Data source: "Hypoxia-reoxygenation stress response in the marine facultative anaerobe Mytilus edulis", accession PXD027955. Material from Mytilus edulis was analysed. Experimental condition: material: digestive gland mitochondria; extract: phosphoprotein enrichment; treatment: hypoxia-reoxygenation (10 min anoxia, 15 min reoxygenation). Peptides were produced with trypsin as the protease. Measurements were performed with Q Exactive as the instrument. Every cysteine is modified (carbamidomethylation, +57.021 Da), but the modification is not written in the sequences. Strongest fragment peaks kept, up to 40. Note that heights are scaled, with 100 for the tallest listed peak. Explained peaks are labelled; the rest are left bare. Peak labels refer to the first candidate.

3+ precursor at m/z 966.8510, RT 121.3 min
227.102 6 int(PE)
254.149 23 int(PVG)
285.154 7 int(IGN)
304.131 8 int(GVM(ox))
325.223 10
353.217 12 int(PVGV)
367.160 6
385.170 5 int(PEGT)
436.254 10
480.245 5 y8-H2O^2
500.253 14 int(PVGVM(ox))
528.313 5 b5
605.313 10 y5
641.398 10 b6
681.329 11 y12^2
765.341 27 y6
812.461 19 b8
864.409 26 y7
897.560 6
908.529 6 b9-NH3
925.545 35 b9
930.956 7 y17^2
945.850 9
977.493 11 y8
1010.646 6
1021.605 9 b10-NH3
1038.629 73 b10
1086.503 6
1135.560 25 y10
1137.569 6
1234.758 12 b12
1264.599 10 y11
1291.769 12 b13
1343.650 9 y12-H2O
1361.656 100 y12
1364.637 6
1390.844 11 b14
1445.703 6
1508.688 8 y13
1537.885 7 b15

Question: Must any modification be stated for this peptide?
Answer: Yes, it carries oxidation on M15.

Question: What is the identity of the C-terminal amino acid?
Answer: Lysine, symbol K.

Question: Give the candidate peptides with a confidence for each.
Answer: KASLQIGNILPVGVM(ox)PEGTIVCSLEEK 0.99

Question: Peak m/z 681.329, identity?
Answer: It is y12^2 at m/z 681.329: the last 12 residues (PEGTIVCSLEEK), charge 2+.

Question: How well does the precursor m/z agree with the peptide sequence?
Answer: The error is +2.4 ppm, given a calculated m/z of 966.8487.